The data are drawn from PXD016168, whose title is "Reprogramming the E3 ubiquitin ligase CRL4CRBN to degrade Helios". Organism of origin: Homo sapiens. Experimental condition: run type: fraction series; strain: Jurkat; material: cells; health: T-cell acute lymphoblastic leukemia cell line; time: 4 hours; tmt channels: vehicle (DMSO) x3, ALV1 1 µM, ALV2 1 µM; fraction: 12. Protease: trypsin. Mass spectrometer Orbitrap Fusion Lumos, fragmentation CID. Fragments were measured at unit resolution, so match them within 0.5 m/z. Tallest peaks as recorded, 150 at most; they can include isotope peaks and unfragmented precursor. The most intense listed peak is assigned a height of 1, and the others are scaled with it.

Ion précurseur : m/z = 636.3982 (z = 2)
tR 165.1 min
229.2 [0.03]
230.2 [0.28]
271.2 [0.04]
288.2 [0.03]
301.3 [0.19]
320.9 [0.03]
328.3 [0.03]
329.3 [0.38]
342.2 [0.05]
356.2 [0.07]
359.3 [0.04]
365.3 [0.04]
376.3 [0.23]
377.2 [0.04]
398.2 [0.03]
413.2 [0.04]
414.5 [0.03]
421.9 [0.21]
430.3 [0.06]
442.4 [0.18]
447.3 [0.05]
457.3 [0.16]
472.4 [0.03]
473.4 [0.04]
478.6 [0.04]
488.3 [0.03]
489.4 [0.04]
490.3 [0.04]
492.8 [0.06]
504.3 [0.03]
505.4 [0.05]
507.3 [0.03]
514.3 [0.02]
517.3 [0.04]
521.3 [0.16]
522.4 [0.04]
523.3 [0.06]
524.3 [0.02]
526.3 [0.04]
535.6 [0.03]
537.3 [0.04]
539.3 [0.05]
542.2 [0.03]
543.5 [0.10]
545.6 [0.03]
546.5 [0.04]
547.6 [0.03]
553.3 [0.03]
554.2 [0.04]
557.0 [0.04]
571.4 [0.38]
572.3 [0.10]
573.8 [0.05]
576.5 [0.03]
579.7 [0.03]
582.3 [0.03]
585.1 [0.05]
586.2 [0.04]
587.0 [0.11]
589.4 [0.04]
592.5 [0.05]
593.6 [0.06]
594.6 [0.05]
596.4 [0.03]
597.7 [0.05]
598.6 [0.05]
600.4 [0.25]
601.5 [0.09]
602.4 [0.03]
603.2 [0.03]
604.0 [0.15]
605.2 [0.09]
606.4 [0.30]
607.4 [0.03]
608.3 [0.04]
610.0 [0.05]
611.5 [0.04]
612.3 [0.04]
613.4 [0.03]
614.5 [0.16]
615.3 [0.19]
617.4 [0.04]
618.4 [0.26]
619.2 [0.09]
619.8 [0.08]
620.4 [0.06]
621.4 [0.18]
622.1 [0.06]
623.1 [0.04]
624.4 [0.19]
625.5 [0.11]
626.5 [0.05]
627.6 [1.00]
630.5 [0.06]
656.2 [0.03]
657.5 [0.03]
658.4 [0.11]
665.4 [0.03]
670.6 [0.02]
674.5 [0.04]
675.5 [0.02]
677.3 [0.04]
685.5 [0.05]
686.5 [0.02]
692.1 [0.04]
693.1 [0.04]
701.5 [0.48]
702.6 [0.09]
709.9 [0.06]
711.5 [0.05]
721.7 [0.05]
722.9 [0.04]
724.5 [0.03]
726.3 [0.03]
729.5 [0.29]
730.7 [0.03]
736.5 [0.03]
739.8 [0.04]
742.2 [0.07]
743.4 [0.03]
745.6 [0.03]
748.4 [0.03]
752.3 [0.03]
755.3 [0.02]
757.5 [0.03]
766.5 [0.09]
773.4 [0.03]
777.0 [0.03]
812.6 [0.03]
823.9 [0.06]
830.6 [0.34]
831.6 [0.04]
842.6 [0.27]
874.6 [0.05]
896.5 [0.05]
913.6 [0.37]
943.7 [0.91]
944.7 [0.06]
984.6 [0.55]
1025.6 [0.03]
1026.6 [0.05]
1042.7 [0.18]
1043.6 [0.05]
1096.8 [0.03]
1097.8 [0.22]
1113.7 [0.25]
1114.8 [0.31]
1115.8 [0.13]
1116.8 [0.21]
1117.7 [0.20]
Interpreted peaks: 627.6 precursor-H2O²⁺, 943.7 y9, 984.6 b8, 701.5 y7, 571.4 b3, 329.3 b1, 913.6 b7, 830.6 y8, 729.5 b5, 842.6 b6, 1097.8 b9, 301.3 a1, 442.4 b2, 614.5 y6, 658.4 b4, 543.5 y5 or a3, 572.3 b3+i, 702.6 y7+i, 944.7 y9+i, 430.3 y4, 630.5 a4, 711.5 b5-H2O, 359.3 y3, 831.6 y8+i, 271.2 y2-NH3, 730.7 b5+i, 288.2 y2
Rank 1: (tmt)-VLQ(deam)SALAAIR, probability 99%
PTMs: a TMT 6/10/11-plex tag on the N-terminus and deamidation on Q3
Formula: C54[13C]4H103N14[15N]O16
Theoretical neutral mass: 1270.7812 Da
Cleavages seen: 9 of 9
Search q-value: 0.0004
Taxon: Homo sapiens
Precursor neutral mass: 1270.782 Da